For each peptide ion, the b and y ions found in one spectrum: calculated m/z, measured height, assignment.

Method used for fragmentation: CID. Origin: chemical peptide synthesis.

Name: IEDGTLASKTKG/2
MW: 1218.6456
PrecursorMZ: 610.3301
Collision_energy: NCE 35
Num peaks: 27
204.134 5 y2
243.134 27 b2
305.182 12 y3
352.719 3 y7^2
358.161 26 b3
403.243 3 y8^2
415.182 5 b4
431.753 20 y9^2
433.277 15 y4
458.243 5 b9^2
489.267 100 y10^2
508.767 2 b10^2
516.230 40 b5
520.309 52 y5
553.788 46 y11^2
572.814 60 b11^2
591.346 67 y6
629.314 25 b6
700.351 15 b7
704.430 56 y7
787.383 15 b8
805.478 16 y8
862.499 55 y9
915.478 14 b9
977.526 98 y10
1016.526 37 b10
1106.569 9 y11

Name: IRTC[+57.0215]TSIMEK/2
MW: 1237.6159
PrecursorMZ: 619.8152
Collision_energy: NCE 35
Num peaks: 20
270.192 5 b2
276.155 14 y2
360.179 3 b6^2
371.240 4 b3
407.196 37 y3
416.721 3 b7^2
482.241 3 b8^2
520.280 8 y4
531.271 5 b4
546.762 4 b9^2
563.273 6 y9^2
607.312 7 y5
632.318 6 b5
708.360 4 y6
719.350 18 b6
832.435 94 b7
868.390 3 y7
963.475 100 b8
969.438 20 y8
1092.518 89 b9

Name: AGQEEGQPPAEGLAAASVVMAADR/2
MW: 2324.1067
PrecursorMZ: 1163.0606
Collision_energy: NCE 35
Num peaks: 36
432.220 3 y4
515.210 2 b5
563.261 6 y5
572.231 2 b6
662.329 9 y6
700.290 15 b7
761.397 3 y7
797.342 2 b8
813.419 22 y17^2
848.429 12 y8
905.959 2 y19^2
919.467 11 y9
965.432 4 b10
970.481 4 y20^2
990.504 12 y10
1035.002 2 y21^2
1061.541 10 y11
1094.475 6 b11
1099.031 3 y22^2
1174.625 2 y12
1231.646 13 y13
1264.580 5 b13
1335.618 4 b14
1360.689 7 y14
1406.655 5 b15
1431.726 2 y15
1477.692 5 b16
1528.779 7 y16
1564.724 2 b17
1625.832 100 y17
1663.792 3 b18
1753.890 1 y18
1762.861 3 b19
1810.912 3 y19
1893.901 1 b20
1964.938 1 b21

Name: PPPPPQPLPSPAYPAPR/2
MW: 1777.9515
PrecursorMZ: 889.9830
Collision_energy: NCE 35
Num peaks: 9
695.878 6 y13^2
744.404 20 y14^2
792.930 100 y15^2
841.457 19 y16^2
955.500 4 y9
1165.636 8 y11
1390.748 4 y13
1487.801 1 y14
1584.853 2 y15

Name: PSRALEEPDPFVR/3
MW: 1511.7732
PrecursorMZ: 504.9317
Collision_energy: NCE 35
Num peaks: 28
175.119 3 y1
185.092 6 b2
259.658 16 y4^2
263.161 4 b5^2
274.187 3 y2
317.171 1 y5^2
327.682 13 b6^2
341.193 2 b3
365.698 91 y6^2
392.203 57 b7^2
412.230 2 b4
421.256 9 y3
430.219 1 y7^2
440.730 16 b8^2
498.243 30 b9^2
518.309 100 y4
525.314 8 b5
546.770 3 b10^2
620.304 3 b11^2
633.336 11 y5
654.357 17 b6
664.852 1 y11^2
669.838 2 b12^2
708.367 7 y12^2
730.388 48 y6
783.400 72 b7
859.431 3 y7
995.479 6 b9

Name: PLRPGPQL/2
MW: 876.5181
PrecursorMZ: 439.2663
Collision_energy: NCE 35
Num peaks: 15
132.102 2 y1
211.144 4 b2
309.690 3 b6^2
334.198 1 y6^2
357.213 5 y3
367.245 44 b3
373.719 100 b7^2
390.740 1 y7^2
414.235 2 y4
511.287 42 y5
521.319 4 b5
618.372 2 b6
667.389 15 y6
746.431 6 b7
780.473 4 y7

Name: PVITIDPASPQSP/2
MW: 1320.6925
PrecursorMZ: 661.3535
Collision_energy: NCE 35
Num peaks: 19
197.128 2 b2
203.103 3 y2
310.213 8 b3
331.161 2 y3
411.260 7 b4
428.214 63 y4
515.246 25 y5
524.344 31 b5
586.283 12 y6
639.371 100 b6
683.336 68 y7
736.424 3 b7
798.363 58 y8
807.461 30 b8
894.493 96 b9
911.447 2 y9
1012.495 14 y10
1119.604 20 b11
1206.636 36 b12